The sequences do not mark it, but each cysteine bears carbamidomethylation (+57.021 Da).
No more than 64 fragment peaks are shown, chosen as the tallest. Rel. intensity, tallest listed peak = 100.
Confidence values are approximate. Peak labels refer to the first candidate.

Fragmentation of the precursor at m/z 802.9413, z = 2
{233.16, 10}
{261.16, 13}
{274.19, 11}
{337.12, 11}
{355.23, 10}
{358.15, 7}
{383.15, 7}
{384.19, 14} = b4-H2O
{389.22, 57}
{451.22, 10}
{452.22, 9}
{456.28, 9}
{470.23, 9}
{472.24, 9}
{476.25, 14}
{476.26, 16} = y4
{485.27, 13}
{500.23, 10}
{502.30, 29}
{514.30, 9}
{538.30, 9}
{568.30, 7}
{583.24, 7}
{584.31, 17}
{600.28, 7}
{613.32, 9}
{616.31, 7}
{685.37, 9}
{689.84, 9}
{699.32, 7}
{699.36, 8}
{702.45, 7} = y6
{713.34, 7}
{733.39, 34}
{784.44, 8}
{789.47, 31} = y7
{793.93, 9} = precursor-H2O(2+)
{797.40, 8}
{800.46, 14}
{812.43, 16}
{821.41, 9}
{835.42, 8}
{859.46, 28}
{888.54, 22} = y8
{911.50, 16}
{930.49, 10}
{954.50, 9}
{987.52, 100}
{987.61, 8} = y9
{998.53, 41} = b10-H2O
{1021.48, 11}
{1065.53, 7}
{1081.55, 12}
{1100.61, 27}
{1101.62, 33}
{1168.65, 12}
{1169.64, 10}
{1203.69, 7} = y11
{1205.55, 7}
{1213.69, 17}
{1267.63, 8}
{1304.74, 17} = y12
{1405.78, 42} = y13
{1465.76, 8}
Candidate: AQTTTDVVSLLSEIK [near certain]
Elemental formula: C69H121N17O26
Explained intensity: 22%
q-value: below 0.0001
Neutral mass: 1603.868 Da
Order not shown by the fragments: A1-Q2, T5-D6, S12-K15
Probable second peptide in the scan: FLQLLGAGNLVSDVR (2+), giving 261.16 b2 | 274.19 y2 | 389.22 b3 | 476.25 y4 | 502.30 b4 | 859.46 y8 | 987.52 y10 | 1100.61 y11 | 1213.69 y12

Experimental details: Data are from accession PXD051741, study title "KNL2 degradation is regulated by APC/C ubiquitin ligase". Species sampled: Arabidopsis thaliana. The sample: extract: IgG bead affinity purification, in-gel tryptic digest. Protein cleavage by trypsin. The spectra were recorded on maXis.